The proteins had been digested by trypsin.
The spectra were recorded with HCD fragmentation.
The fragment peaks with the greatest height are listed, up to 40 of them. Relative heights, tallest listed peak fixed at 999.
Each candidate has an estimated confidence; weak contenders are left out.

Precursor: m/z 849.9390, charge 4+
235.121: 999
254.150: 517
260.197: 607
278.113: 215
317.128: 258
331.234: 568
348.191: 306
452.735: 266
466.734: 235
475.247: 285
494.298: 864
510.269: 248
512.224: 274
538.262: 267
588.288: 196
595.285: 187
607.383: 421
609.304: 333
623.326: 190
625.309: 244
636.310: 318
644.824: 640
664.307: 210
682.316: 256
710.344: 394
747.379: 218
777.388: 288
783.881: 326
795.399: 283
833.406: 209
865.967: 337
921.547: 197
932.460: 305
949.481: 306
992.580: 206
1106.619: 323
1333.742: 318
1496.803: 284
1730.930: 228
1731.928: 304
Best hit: LSAEHGSLHK[Formyl]NAM[Oxidation]FVPHYNLNANSIIYALK (weak)
Fragment matches:
  235.121 int PH
  254.150 b3-18
  260.197 y2
  278.113 int YN
  331.234 y3
  348.191 int IYA
  466.734 b9^2
  494.298 y4
  510.269 a5
  512.224 int PHYN
  538.262 b5
  595.285 b6
  607.383 y5
  625.309 int PHYNL
  664.307 b7-18
  682.316 b7
  777.388 b8-18
  795.399 b8
  865.967 y15^2
  921.547 y8
  932.460 b9
  992.580 y9
  1106.619 y10
  1333.742 y12
  1496.803 y13
  1730.930 y15
  1731.928 y15 M+1